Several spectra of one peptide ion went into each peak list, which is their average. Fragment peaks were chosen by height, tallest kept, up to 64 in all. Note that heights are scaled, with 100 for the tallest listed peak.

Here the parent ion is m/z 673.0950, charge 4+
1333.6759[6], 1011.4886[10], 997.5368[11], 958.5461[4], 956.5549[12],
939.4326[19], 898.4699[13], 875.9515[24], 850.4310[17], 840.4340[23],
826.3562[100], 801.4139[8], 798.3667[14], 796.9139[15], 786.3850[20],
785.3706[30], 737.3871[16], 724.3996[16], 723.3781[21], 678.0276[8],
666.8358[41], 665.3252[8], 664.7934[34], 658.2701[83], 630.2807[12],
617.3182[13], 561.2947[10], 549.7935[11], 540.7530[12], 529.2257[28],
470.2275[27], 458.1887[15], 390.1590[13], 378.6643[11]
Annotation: 458.1887 is b4 | 470.2275 is b9^2+ | 529.2257 is b5 | 540.7530 is b11-NH3^2+ | 549.7935 is y10^2+ | 561.2947 is y5 | 630.2807 is a6 | 658.2701 is b6 | 666.8358 is y12^2+ | 678.0276 is y19^3+ | 723.3781 is y13^2+ | 785.3706 is y7 | 786.3850 is y7 13C | 796.9139 is y14^2+ | 798.3667 is a8 | 826.3562 is b8 | 840.4340 is y15^2+ | 875.9515 is y16^2+ | 898.4699 is y8 | 939.4326 is b9 | 997.5368 is y9
Peptide matches: {"RDADAEPALASFLYATVLSHASLDR": "confident, 99%"}
Elemental formula: C118H185N33O39
Explained intensity: 76%
Residues whose order the peaks leave open: R1-D4, P7-A8, Y14-A15, S19-H20, A21-R25

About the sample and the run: The sample was prepared from Zea mays. Ion dissociation was performed by CID.